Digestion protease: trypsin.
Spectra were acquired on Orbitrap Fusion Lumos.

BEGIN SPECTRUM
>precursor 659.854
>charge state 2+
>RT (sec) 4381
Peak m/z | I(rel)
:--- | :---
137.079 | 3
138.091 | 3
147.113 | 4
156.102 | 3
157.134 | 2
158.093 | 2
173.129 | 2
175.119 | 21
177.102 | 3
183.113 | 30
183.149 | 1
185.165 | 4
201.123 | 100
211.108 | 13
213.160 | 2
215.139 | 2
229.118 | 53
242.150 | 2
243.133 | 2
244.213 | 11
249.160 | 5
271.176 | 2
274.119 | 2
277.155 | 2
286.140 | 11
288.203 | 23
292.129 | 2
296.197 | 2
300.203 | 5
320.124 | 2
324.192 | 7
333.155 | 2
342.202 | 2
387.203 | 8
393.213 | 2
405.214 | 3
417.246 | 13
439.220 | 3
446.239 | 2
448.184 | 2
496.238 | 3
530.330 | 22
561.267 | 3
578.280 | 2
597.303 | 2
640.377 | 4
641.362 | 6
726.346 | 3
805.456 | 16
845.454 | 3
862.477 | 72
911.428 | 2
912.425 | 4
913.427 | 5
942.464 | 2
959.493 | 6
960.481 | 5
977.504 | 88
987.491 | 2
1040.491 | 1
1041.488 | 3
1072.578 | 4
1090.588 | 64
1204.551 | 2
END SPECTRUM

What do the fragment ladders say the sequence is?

The neutral mass calculated from the precursor m/z 659.854 and charge 2+ is 1317.693 Da.

Reading from the C-terminal end, the y series starts at water plus a proton (19.018):
y1 175.119: +156.101 = R
y2 288.203: +113.084 = L/I
y3 417.246: +129.043 = E
y4 530.330: +113.084 = L/I
y6 805.456: +275.126 = a gap that could be F + Q, or K + M(+15.99)
y7 862.477: +57.021 = G
y8 977.504: +115.027 = D
y9 1090.588: +113.084 = L/I
Mass difference, last y ion to MH+: 228.11 = a gap that could be D + L/I, or E + V, or M + P

b ions, from the N-terminus, starting at a proton (1.007):
b2 229.118: +228.111 = a gap that could be D + L/I, or E + V, or M + P
b3 342.202: +113.084 = L/I

These singly charged ions give only part of the sequence: [228.111]LDG[275.126]LELR. Mass does not tell L from I, so L stands for either.

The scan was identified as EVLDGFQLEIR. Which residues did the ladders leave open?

The gap of 228.111 is EV, calculated 228.111.
The gap of 275.126 is FQ, calculated 275.127.
The peptide's calculated mass is 1317.693 Da.

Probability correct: 99%
Labelled peaks:
m/z 175.119: y1
m/z 288.203: y2
m/z 417.246: y3
m/z 530.330: y4
m/z 805.456: y6
m/z 862.477: y7
m/z 977.504: y8
m/z 1090.588: y9
m/z 229.118: b2
m/z 342.202: b3
m/z 158.093: y1-NH3
m/z 271.176: y2-NH3
m/z 640.377: y5-H2O
m/z 641.362: y5-NH3
m/z 845.454: y7-NH3
m/z 959.493: y8-H2O
m/z 960.481: y8-NH3
m/z 1072.578: y9-H2O
m/z 211.108: b2-H2O
m/z 324.192: b3-H2O
m/z 439.220: b4-H2O
m/z 496.238: b5-H2O
m/z 201.123: a2
m/z 185.165: internal-VL-CO
m/z 213.160: internal-VL
m/z 215.139: internal-LE-CO
m/z 242.150: internal-QL
m/z 243.133: internal-LE
m/z 286.140: internal-LDG
m/z 320.124: internal-DGF
m/z 333.155: internal-GFQ
m/z 446.239: internal-GFQL
m/z 448.184: internal-DGFQ